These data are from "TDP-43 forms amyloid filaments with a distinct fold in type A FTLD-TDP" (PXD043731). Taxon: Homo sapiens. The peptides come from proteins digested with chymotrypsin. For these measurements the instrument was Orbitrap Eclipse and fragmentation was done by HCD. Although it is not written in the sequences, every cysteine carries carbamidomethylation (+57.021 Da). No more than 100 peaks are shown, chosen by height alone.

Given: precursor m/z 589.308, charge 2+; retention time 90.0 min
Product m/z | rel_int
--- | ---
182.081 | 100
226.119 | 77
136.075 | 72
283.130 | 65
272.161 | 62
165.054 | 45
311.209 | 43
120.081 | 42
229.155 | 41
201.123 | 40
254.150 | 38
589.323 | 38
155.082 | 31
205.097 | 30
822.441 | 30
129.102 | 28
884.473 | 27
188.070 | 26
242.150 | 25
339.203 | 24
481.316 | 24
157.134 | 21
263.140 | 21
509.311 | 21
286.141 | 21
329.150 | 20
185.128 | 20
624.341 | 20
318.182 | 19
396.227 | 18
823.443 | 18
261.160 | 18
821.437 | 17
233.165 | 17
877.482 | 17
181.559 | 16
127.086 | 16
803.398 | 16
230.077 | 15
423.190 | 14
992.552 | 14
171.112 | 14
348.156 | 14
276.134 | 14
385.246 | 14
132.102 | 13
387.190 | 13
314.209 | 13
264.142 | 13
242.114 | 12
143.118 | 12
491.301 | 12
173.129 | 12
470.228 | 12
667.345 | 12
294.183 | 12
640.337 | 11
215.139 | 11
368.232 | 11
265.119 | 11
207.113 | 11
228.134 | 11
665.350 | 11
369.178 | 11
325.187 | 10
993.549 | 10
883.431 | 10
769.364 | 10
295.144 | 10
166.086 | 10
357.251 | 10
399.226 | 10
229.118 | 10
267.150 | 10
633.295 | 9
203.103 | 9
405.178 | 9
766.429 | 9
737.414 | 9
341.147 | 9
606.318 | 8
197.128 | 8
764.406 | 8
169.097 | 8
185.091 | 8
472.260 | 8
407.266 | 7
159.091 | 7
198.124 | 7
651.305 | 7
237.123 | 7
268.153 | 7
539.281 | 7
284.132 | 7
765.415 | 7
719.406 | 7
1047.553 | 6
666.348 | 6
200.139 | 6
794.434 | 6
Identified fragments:
- 182.081: y1
- 226.119: b3
- 136.075: Y immonium
- 283.130: y2
- 272.161: internal LGT
- 311.209: a4
- 254.150: internal LGT-H2O
- 155.082: b2
- 242.150: internal AIG
- 339.203: b4
- 481.316: a6
- 509.311: b6
- 286.141: internal GID
- 624.341: b7
- 396.227: b5
- 877.482: b10-H2O
- 127.086: a2
- 423.190: y4-H2O
- 387.190: internal DLGT
- 491.301: b6-H2O
- 368.232: a5
- 265.119: y2-H2O
- 399.226: internal IGID
- 737.414: b8
- 606.318: b7-H2O
- 198.124: a3
- 651.305: y6-H2O
- 284.132: y2 iso1
- 719.406: b8-H2O
- 794.434: b9
Rank 1: GPAIGIDLGTTY
Confidence in the match: 99%
Not ruled out: none
Calculated mass: 1176.6027 Da; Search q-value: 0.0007; Protein: Heat shock-related 70 kDa protein 2 (HSPA2, P54652); Neutral mass: 1176.601 Da; Specificity: one end was not made by the enzyme